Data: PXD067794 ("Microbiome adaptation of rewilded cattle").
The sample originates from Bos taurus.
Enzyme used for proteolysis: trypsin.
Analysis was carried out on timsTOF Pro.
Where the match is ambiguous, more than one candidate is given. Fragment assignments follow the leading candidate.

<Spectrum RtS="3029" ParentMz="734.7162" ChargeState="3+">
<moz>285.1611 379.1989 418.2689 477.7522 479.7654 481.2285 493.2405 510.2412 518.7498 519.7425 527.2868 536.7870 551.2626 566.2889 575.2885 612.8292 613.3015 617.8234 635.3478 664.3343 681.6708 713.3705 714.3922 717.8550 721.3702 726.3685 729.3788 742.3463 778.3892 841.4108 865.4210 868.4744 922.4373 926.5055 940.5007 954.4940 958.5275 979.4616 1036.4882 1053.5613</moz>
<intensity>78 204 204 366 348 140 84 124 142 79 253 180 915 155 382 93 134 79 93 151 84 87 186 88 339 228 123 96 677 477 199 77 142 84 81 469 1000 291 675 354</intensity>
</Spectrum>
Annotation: 551.2626 is y5 | 721.3702 is y7 +GI | 778.3892 is y8 +G | 865.4210 is y9 +S | 922.4373 is y10 +G | 979.4616 is y11 +G | 1036.4882 is y12 +G | 518.7498 is y12++ | 575.2885 is y13++ +L | 613.3015 is b5 | 742.3463 is b6 +E | 841.4108 is b7 +V | 954.4940 is b8 +L | 477.7522 is b8++ | 1053.5613 is b9 +V | 527.2868 is b9++ | 714.3922 is y8-CH4SO | 481.2285 is y11-H2O++ | 510.2412 is y12-NH3++ | 566.2889 is y13-H2O++ | 926.5055 is a8 | 379.1989 is internal KSY
Peptide call: AKSYYEVLVLGGGSGGISM(+15.99)AAR, confident, 99%
Modified residues: oxidation on M19; Precursor mass error: +5.3 ppm; Share of listed intensity explained: 68%; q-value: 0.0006; Measured neutral mass: 2201.127 Da; Stretches of unproven order: A1-Y5, G16-I17, S18-R22